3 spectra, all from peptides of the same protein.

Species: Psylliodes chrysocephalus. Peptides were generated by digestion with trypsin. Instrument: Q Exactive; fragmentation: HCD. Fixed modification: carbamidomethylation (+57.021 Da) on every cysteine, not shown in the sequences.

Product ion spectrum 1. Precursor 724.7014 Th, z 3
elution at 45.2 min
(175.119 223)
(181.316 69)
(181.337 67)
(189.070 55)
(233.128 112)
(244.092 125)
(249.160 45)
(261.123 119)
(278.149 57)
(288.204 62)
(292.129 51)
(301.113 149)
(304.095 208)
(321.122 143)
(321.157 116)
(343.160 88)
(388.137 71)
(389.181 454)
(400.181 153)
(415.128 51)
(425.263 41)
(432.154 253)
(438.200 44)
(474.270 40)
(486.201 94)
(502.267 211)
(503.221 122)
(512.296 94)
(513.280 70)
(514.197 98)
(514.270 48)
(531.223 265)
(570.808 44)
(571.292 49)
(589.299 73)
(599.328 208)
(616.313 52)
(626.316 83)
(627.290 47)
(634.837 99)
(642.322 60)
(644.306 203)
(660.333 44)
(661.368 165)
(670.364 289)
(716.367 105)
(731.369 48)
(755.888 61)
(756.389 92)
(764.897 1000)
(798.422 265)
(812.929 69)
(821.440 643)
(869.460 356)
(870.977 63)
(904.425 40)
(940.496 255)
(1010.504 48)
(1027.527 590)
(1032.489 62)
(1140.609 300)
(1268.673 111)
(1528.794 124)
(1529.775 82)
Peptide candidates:
1. MGDQVLPYQLSAAQASSHLR	99%
Annotated peaks: 175.119 (y1); 189.070 (b2); 233.128 (int. PY-CO); 244.092 (int. DQ); 261.123 (int. PY); 288.204 (y2); 292.129 (int. YQ); 301.113 (int. GDQ); 304.095 (b3); 343.160 (int. DQV); 389.181 (int. PYQ); 400.181 (int. GDQV); 415.128 (b4-NH3); 425.263 (y3); 432.154 (b4); 502.267 (int. LPYQ); 512.296 (y4); 514.197 (b5-NH3); 514.270 (y10²⁺); 531.223 (b5); 570.808 (y11²⁺); 589.299 (int. PYQLS); 599.328 (y5); 616.313 (a6); 627.290 (b6-NH3); 634.837 (y12²⁺); 644.306 (b6); 660.333 (int. PYQLSA); 670.364 (y6); 716.367 (y13²⁺); 755.888 (y14-H2O²⁺); 756.389 (y14-NH3²⁺); 764.897 (y14²⁺); 798.422 (y7); 812.929 (y15-NH3²⁺); 821.440 (y15²⁺); 869.460 (y8); 870.977 (y16²⁺); 904.425 (b8); 940.496 (y9); 1010.504 (y10-NH3); 1027.527 (y10); 1032.489 (b9); 1140.609 (y11); 1268.673 (y12); 1528.794 (y14)

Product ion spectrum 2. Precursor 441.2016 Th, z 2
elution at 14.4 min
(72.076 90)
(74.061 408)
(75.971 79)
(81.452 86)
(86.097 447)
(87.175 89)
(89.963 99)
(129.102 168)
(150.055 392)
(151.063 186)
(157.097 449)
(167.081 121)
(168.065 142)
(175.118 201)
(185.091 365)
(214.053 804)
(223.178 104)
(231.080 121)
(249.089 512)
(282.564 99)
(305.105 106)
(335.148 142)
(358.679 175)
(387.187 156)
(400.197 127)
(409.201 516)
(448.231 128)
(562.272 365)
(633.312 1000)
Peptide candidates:
1. TM[+15.9949]ANICR	99%
Annotated peaks: 74.061 (a1); 86.097 (immonium L/I); 175.118 (y1); 185.091 (b2-CH4SO); 231.080 (b2-H2O); 249.089 (b2); 335.148 (y2); 409.201 (prec-CH4SO²⁺); 448.231 (y3); 562.272 (y4); 633.312 (y5)

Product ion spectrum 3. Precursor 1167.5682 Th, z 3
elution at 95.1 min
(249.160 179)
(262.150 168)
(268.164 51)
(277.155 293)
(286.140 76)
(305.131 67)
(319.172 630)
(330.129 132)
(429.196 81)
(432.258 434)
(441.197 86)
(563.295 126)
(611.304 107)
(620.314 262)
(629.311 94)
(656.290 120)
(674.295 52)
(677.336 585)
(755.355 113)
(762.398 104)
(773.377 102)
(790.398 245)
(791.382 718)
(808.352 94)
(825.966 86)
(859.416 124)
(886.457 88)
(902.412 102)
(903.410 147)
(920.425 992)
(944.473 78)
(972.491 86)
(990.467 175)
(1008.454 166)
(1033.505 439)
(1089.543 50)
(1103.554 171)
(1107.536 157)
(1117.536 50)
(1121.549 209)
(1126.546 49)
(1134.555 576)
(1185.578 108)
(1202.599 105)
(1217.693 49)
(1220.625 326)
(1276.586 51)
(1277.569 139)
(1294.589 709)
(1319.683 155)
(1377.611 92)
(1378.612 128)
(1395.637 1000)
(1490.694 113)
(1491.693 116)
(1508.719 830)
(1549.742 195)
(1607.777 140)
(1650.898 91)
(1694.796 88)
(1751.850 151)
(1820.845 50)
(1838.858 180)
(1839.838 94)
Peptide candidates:
1. IYLDDGLMSLVVDDISGSVLTCTIENGGMLGSR	99%
Annotated peaks: 249.160 (a2); 262.150 (y2); 277.155 (b2); 286.140 (int. DGL); 319.172 (y3); 330.129 (int. VDD); 429.196 (int. VVDD); 432.258 (y4); 563.295 (y5); 620.314 (y6); 677.336 (y7); 762.398 (a7); 773.377 (y8-H2O); 790.398 (b7); 791.382 (y8); 902.412 (y9-H2O); 903.410 (b8-H2O); 920.425 (y9); 990.467 (b9-H2O); 1008.454 (b9); 1033.505 (y10); 1103.554 (b10-H2O); 1117.536 (y11-NH3); 1121.549 (b10); 1134.555 (y11); 1202.599 (b11-H2O); 1220.625 (b11); 1276.586 (y12-H2O); 1277.569 (y12-NH3); 1294.589 (y12); 1319.683 (b12); 1377.611 (y13-H2O); 1378.612 (y13-NH3); 1395.637 (y13); 1490.694 (y14-H2O); 1491.693 (y14-NH3); 1508.719 (y14); 1549.742 (b14); 1607.777 (y15); 1694.796 (y16); 1751.850 (y17); 1820.845 (y18-H2O); 1838.858 (y18)

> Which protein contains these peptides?
Pyruvate kinase (PSYICH_LOCUS8214, A0A9P0GF63).

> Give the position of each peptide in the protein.
MGDQVLPYQLSAAQASSHLR (63-82), IYLDDGLMSLVVDDISGSVLTCTIENGGMLGSR (228-260), TMANICR (416-422).

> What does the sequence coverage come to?
60/510 residues (12%).